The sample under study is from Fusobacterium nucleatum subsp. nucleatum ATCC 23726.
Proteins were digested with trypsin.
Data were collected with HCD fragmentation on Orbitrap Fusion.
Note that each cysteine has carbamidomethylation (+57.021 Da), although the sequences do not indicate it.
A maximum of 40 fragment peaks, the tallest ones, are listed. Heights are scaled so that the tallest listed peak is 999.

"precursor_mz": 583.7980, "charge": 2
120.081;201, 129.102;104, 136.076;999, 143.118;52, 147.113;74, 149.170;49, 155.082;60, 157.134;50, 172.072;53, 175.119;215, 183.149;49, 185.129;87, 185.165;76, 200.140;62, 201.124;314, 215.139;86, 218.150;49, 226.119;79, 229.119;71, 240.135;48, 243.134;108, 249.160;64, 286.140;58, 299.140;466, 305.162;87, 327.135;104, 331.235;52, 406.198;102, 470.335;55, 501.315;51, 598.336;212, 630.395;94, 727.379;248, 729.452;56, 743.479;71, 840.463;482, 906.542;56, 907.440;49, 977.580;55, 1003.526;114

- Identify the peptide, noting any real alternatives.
  YYLEYLFR
P(correct): 0.99

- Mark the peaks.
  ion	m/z
y1	175.119
y4	598.336
y5	727.379
y6	840.463
y7	1003.526
b2	327.135
y2-NH3	305.162
a2	299.140
internal-LE-CO	215.139
internal-LE	243.134
internal-YLE	406.198
immonium F	120.081
immonium Y	136.076

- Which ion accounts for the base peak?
  m/z: 136.076 | Ion: immonium Y | Description: the immonium ion of tyrosine